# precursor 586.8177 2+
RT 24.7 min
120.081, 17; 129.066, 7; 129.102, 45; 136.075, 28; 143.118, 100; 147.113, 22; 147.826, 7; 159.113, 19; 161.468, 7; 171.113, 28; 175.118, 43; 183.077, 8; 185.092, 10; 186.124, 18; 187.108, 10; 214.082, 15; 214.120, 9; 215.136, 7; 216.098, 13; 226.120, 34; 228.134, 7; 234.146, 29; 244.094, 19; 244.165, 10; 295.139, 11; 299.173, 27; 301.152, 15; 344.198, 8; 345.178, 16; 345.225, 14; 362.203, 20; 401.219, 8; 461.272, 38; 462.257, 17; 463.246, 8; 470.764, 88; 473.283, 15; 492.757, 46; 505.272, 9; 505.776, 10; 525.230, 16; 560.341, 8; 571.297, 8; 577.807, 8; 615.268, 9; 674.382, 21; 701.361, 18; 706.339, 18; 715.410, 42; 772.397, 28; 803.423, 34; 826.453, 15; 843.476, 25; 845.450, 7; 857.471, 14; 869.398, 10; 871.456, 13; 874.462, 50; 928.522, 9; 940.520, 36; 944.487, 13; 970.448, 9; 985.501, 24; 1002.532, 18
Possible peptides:
- GIQAENVVQSK, 0.99
Modifications: none | Molecular formula: C49H85N15O18 | Calculated monoisotopic mass: 1171.6197 Da | Precursor error: +1.0 ppm | Bonds covered: 9 of 10 | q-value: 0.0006
Interpreted peaks: 129.102: y1-H2O, 143.118: a2, 147.113: y1, 171.113: b2, 234.146: y2, 299.173: b3, 344.198: y3-H2O, 345.178: y3-NH3, 362.203: y3, 461.272: y4, 492.757: y9-H2O²⁺, 560.341: y5, 577.807: prec-H2O²⁺, 674.382: y6, 803.423: y7, 874.462: y8, 985.501: y9-NH3, 1002.532: y9

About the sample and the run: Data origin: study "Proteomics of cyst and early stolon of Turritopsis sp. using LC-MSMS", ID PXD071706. Sample conditions: organism: Turritopsis sp; material: early stolon; treatment: mechanical injury. Enzyme: trypsin. The fragmentation method was HCD, and the measurements were made on LTQ Orbitrap.